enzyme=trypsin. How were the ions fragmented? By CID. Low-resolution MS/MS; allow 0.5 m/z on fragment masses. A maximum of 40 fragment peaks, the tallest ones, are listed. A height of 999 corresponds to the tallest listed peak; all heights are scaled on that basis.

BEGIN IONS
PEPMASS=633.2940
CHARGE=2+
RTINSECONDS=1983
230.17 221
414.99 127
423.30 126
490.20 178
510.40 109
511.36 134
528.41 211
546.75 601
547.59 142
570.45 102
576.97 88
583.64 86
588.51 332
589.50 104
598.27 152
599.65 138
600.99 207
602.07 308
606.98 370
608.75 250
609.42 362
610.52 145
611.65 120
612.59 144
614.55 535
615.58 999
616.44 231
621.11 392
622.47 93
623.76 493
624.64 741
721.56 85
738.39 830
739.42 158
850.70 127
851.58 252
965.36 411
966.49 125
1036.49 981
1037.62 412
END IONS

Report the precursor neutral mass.
It is 1264.573 Da, since (m/z − 1.00728) × 2 gives that value.

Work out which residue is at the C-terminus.
Lysine, i.e. K.

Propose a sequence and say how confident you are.
1. TQANIEWM[+15.9949]EK: firm, 99%

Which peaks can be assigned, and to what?
1036.49 y8
738.39 y5
624.64 precursor-H2O^2+
1037.62 y8 isotope
965.36 y7
609.42 y4
851.58 y6
230.17 b2
528.41 b5
739.42 y5 isotope
610.52 y4 isotope
511.36 b5-NH3
423.30 y3
966.49 y7 isotope
510.40 b5-H2O

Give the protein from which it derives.
Aminopeptidase N (A0A8W8MFB7), residues 2770 to 2779; it is shared, with other genes numbering 1.

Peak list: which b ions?
b2 and b5.